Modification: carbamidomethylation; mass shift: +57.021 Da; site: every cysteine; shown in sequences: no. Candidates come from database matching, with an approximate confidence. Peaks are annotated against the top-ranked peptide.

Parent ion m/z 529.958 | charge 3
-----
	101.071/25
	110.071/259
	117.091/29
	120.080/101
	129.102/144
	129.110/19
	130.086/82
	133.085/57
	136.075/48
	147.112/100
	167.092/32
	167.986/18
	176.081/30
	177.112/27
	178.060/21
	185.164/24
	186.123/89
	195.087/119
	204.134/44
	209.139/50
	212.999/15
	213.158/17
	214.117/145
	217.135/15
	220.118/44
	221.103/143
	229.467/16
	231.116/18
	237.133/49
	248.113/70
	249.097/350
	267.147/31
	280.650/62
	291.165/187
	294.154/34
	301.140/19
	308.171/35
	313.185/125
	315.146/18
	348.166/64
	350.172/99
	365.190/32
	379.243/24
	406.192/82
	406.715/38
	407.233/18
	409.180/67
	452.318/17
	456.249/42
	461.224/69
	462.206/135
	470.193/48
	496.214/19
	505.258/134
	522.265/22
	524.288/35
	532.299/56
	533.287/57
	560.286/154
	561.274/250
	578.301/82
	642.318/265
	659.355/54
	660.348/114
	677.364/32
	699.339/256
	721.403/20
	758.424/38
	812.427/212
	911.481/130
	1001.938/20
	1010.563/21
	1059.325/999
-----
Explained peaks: 147.112: y1 +K, 204.134: y2 +G, 291.165: y3 +S, 406.192: y4 +D, 505.258: y5 +V, 642.318: y6 +H, 699.339: y7 +G, 350.172: y7^2, 812.427: y8 +I, 406.715: y8^2, 911.481: y9 +V, 456.249: y9^2, 1010.563: y10 +V, 365.190: b3 +QHV, 578.301: b5 +NV, 677.364: b6 +V, 129.102: y1-H2O, 130.086: y1-NH3, 186.123: y2-H2O, 195.087: y4-NH3^2, 721.403: y14-H2O^2, 248.113: b2-H2O, 249.097: b2-NH3, 348.166: b3-NH3, 461.224: b4-H2O, 462.206: b4-NH3, 231.116: b4-H2O^2, 560.286: b5-H2O, 561.274: b5-NH3, 280.650: b5-H2O^2, 659.355: b6-H2O, 660.348: b6-NH3, 758.424: b7-H2O, 101.071: a1, 185.164: internal VI-CO, 209.139: internal HV-CO, 213.158: internal VI, 214.117: internal VN, 237.133: internal HV, 294.154: internal GHV, 308.171: internal IGH, 313.185: internal VNV, 409.180: internal GHVD, 110.071: imm H
Putative peptide: QHVNVVVIGHVDSGK
Probability: 99%
Calculated monoisotopic mass: 1586.8529 Da
Bonds covered: 11 of 14
From protein: Elongation factor 1-alpha (DASC09_009800, A0AAV5QFD5)
Protein positions: 6-20
Precursor neutral mass: 1586.852 Da

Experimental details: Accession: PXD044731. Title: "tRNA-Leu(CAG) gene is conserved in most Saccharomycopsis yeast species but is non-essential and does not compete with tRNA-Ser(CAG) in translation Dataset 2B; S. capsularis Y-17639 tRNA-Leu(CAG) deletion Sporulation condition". Sample origin: Saccharomycopsis capsularis. Sample conditions: strain: NRRL Y-17639; genotype: tRNA-Leu(CAG) deletion; material: cells; treatment: sporulation condition; medium: YM agar; time: 24 days at 25 °C. The proteins had been digested by trypsin. MS/MS acquired on Q Exactive. The peak lists were processed by MaxQuant, which moves fragments of known charge to their 1+ m/z.